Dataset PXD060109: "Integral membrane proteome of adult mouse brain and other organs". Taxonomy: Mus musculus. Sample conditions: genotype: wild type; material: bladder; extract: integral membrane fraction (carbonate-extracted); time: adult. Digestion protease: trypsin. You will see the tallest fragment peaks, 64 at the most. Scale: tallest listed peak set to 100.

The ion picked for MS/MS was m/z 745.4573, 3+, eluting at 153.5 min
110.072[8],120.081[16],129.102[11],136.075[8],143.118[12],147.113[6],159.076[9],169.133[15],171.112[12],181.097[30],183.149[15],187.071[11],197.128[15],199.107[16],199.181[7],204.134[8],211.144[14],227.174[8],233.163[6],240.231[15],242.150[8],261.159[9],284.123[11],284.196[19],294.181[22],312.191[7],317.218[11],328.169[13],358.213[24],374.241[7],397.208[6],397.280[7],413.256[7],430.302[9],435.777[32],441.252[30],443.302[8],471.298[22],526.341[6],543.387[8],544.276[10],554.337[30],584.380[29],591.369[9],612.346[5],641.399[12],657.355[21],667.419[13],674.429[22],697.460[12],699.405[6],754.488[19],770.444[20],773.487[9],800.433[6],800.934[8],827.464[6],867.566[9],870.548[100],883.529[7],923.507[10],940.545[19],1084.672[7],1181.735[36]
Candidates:
1. ADPLFLLIGLPTIPVMLILGK 0.99
Mods: none | Chemical formula: C109H184N22O25S | Theoretical neutral mass: 2233.3524 Da | Explained intensity: 85% | Bonds covered: 18 of 20 | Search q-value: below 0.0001 | Protein: E3 ubiquitin-protein ligase MARCHF5 (Marchf5, Q3KNM2) | Order not fixed by the main ion series: A1-D2, T12-I13
Assigned peaks: 870.548: y8, 1181.735: y11, 435.777: y8^2, 554.337: int. PVMLI, 441.252: int. IPVM, 181.097: int. PT-H2O, 584.380: int. PLFLL, 358.213: int. PLF, 294.181: int. LPT-H2O, 471.298: int. PLFL, 674.429: y6, 657.355: b6, 770.444: b7, 940.545: b9, 284.196: int. LIG, 199.107: int. PT, 120.081: imm. F, 169.133: int. PV-CO, 183.149: int. PL-CO, 197.128: int. PV, 211.144: int. PL, 667.419: y13-H2O^2, 328.169: int. PVM, 697.460: int. PLFLLI, 171.112: int. IG, 143.118: int. IG-CO, 284.123: b3, 187.071: b2, 129.102: y1-H2O, 317.218: y3, 544.276: b5, 261.159: int. LF, 591.369: y11^2, 430.302: y4, 773.487: y7, 159.076: a2, 227.174: int. LL, 204.134: y2, 543.387: y5, 199.181: int. LL-CO, 1084.672: y10, 312.191: int. LPT, 374.241: int. LFL, 883.529: b8, 397.280: int. LLIG, 147.113: y1, 233.163: int. LF-CO, 397.208: b4